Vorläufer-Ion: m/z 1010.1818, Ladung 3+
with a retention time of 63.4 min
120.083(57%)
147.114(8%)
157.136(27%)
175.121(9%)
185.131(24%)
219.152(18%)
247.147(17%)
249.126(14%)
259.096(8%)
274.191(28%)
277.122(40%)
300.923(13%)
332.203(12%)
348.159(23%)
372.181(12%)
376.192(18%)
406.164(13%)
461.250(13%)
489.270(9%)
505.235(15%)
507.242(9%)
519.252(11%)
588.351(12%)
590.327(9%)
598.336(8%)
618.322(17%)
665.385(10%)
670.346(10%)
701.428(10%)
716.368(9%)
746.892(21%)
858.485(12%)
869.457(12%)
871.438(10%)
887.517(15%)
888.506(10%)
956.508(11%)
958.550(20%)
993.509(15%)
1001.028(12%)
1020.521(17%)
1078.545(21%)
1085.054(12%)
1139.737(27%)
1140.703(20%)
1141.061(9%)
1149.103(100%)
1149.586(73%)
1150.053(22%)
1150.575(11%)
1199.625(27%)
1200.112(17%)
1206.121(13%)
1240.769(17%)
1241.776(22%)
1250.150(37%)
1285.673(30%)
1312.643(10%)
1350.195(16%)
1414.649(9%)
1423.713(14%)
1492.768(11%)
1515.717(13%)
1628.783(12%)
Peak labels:
| m/z | ion |
|---|---|
| 147.11 | y(1) |
| 588.35 | y(5) |
| 869.46 | y(8) |
| 1414.65 | y(13) |
| 1515.72 | y(14) |
| 1628.78 | y(15) |
| 871.44 | y(16)(2+) |
| 956.51 | y(18)(2+) |
| 1020.52 | y(20)(2+) |
| 1085.05 | y(21)(2+) |
| 1149.59 | y(22)(2+) |
| 1206.12 | y(23)(2+) |
| 247.15 | b(2) |
| 376.19 | b(3) |
| 505.24 | b(4) |
| 618.32 | b(5) |
| 1141.06 | y(22)-17(2+) |
| 1312.64 | b(25)-17(2+) |
| 219.15 | a(2) |
| 590.33 | a(5) |
| 372.18 | int. EEL |
| 406.16 | int. FEE |
| 519.25 | int. FEEL |
| 120.08 | immonium F |
Candidate: VFEELIEEGAGLILTC[Carbamidomethyl]DNGVSGHEAIQK, high
Modifications: carbamidomethylation on C16 | Molecular formula: C131H210N34O46S | Calculated mass: 3027.4859 Da | Precursor error: +12.4 ppm | Explained intensity: 34% | Cleavages seen: 15 of 27 | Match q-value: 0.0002 | Protein: Single-stranded-DNA-specific exonuclease RecJ (recJ, A0AAW9JRD0) | Organism: Carnobacterium maltaromaticum

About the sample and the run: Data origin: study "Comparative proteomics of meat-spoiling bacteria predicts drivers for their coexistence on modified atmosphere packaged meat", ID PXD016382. Conditions of this sample: material: bacterial cells; medium: meat simulation medium; time: exponential growth phase. Enzyme: trypsin. Fragmentation: HCD; instrument: Q Exactive HF-X.